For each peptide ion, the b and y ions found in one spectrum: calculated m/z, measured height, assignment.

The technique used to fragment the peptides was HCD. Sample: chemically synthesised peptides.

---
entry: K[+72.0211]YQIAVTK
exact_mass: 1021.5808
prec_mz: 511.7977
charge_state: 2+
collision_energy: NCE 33
Mz: [147.11, 248.16, 347.23, 364.19, 418.27, 492.25, 531.35, 605.33, 659.41, 676.37, 775.43, 822.47]
abundance: [47, 87, 40, 49, 63, 50, 54, 15, 100, 14, 6, 85]
ann: ["y1", "y2", "y3", "b2", "y4", "b3", "y5", "b4", "y6", "b5", "b6", "y7"]

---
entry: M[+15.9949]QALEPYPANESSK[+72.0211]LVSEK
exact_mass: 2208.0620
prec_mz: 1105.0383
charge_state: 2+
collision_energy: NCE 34
Mz: [147.11, 276.10, 347.14, 363.19, 460.22, 589.27, 949.52, 1192.61, 1360.70, 1620.81]
abundance: [9, 69, 100, 16, 33, 16, 11, 13, 38, 48]
ann: ["y1", "b2", "b3", "y3", "b4", "b5", "y8", "y10", "y12", "y14"]

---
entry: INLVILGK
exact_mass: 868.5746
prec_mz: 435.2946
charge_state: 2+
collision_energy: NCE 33
Mz: [147.11, 204.13, 228.13, 317.22, 341.22, 430.30, 440.29, 529.37, 642.45, 756.50]
abundance: [19, 87, 96, 100, 21, 79, 27, 43, 45, 46]
ann: ["y1", "y2", "b2", "y3", "b3", "y4", "b4", "y5", "y6", "y7"]